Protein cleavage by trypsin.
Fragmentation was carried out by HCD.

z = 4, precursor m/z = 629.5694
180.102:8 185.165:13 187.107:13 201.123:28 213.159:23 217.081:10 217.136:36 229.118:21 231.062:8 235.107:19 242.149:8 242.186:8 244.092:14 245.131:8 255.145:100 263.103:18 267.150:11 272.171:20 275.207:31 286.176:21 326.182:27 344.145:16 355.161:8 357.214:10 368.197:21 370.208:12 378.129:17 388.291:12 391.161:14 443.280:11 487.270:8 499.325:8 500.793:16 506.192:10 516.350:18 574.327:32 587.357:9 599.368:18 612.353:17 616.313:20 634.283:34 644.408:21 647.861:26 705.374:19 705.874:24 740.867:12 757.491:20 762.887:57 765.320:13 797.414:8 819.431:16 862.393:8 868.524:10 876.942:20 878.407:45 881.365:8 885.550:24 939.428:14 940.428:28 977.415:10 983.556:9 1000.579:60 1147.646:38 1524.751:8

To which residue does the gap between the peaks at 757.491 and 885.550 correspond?
The residue matching the gap of 128.059 is glutamine (Q), residue mass 128.059.

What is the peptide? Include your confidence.
LMKNEFDLDDFFDQLQQLKK
P(correct): 99%

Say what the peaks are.
1000.579 y8+, 762.887 y12++, 878.407 b7+, 1147.646 y9+, 217.136 a2+, 574.327 y9++, 275.207 y2+, 201.123 int. DL-CO, 647.861 y10++, 885.550 y7+, 705.874 y11++ M+1, 644.408 y5+, 229.118 int. DL, 876.942 y14++, 616.313 b5+, 757.491 y6+, 235.107 int. FD-CO, 705.374 y11++, 263.103 int. FD, 516.350 y4+, 378.129 int. DDF, 500.793 y8++, 819.431 y13++, 344.145 int. DLD, 391.161 int. NEF, 244.092 int. NE, 370.208 int. QLQ, 388.291 y3+, 443.280 y7++, 868.524 y7-NH3+, 983.556 y8-NH3+, 231.062 int. DD, 499.325 y4-NH3+, 242.149 int. QL, 487.270 b4+, 242.186 int. LK, 245.131 b2+

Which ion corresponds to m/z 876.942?
m/z 876.942 represents y14++, namely the last 14 residues (DLDDFFDQLQQLKK), charge 2+.

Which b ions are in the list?
b2, b4, b5 and b7.

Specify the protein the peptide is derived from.
Signal recognition particle protein (ffh, Q8KD87), residues 322 to 341.